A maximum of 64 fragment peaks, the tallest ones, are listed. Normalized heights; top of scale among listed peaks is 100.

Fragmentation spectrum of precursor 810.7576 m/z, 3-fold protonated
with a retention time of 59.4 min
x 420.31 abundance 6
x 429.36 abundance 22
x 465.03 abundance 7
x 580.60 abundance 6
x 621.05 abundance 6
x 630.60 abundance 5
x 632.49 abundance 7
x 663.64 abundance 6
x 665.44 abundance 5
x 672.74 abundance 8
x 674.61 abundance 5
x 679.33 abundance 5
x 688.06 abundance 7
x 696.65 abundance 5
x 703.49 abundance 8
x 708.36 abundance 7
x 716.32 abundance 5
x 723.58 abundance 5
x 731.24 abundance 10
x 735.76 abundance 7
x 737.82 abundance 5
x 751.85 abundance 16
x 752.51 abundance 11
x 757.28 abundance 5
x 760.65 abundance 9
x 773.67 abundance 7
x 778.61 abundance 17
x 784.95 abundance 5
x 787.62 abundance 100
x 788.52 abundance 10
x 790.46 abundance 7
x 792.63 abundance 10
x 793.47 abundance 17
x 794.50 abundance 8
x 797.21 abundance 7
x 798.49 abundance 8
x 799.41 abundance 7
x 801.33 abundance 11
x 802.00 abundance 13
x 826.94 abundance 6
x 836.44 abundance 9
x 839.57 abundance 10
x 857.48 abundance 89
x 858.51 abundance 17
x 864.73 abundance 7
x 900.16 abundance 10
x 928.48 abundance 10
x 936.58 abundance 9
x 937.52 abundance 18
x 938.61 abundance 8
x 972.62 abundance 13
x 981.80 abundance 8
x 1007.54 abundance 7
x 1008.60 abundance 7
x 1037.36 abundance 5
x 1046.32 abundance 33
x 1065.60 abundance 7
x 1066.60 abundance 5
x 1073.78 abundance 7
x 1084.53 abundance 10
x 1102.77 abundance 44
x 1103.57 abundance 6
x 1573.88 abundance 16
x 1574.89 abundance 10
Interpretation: LIIFDTTLRDGEQAPGATLNER [firm]
Elemental formula: C105H172N30O36; Calculated monoisotopic mass: 2429.2551 Da; Order not shown by the fragments: D5-L8, D10-E12, G16-A17, T18-R22
Marked peaks: 787.62 b14++, 857.48 y8+, 1102.77 y20++, 1046.32 y19++, 429.36 y8++, 858.51 y8+ iso1, 778.61 b14-H2O++, 751.85 b13++, 1573.88 b14+, 972.62 y18++, 928.48 y9+, 900.16 b17++, 1574.89 b14+ iso1, 839.57 y8-H2O+, 760.65 y7+, 836.44 b15++, 703.49 y6+ or b6+, 688.06 b12++, 632.49 y5+, 1073.78 b9+, 465.03 y9++, 826.94 b15-H2O++, 757.28 y14++

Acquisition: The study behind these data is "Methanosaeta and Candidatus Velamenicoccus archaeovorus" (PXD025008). Sample details: run type: fraction series; organism: Methanosaeta and Candidatus Velamenicoccus archaeovorus (enrichment culture); material: cells; medium: methanogenic medium with limonene as carbon source; extract: 10 000 S pellet (10kS cells); fraction: gel slice 01. Cleavage enzyme: trypsin. These are CID spectra acquired on LTQ Orbitrap Velos. Fragment m/z values are accurate only to about 0.5.